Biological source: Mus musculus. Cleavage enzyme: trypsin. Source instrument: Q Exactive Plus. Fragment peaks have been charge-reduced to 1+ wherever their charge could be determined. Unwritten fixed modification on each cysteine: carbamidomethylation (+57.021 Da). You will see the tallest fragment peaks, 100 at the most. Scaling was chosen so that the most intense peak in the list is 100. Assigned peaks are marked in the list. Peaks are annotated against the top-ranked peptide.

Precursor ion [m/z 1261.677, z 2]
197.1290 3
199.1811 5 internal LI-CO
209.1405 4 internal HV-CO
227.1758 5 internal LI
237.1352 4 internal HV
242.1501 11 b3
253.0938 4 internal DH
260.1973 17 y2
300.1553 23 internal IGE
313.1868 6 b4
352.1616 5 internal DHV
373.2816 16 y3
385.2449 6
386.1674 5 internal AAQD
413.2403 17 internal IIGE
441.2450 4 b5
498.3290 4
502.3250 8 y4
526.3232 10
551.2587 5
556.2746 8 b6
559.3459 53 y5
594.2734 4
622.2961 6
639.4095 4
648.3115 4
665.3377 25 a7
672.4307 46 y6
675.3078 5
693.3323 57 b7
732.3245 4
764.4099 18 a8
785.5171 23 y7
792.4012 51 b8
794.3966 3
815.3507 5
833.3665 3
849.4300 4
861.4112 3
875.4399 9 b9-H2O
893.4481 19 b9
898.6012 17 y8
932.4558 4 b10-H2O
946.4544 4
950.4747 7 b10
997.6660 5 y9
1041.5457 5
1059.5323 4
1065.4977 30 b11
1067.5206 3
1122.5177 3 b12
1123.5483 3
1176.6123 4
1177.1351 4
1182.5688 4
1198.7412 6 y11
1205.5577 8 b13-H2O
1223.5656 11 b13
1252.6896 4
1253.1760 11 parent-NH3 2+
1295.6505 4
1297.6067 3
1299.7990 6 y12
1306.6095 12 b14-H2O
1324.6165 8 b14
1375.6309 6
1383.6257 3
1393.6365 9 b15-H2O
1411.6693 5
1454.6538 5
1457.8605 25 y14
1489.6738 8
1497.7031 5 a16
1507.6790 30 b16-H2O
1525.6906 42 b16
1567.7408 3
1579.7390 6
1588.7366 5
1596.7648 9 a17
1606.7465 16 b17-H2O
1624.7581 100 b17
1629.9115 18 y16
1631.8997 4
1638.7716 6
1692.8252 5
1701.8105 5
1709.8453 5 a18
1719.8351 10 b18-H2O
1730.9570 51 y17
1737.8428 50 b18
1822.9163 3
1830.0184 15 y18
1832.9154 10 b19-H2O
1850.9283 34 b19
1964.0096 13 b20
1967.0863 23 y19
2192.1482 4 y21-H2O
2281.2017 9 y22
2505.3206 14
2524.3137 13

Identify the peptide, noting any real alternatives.
VAAAQDHVTGDGTTSNVLIIGELLK (confidence 0.99)

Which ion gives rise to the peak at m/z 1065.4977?
m/z: 1065.4977 | Ion: b11 | Description: the first 11 residues (VAAAQDHVTGD), charge 1+

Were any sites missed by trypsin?
No missed sites.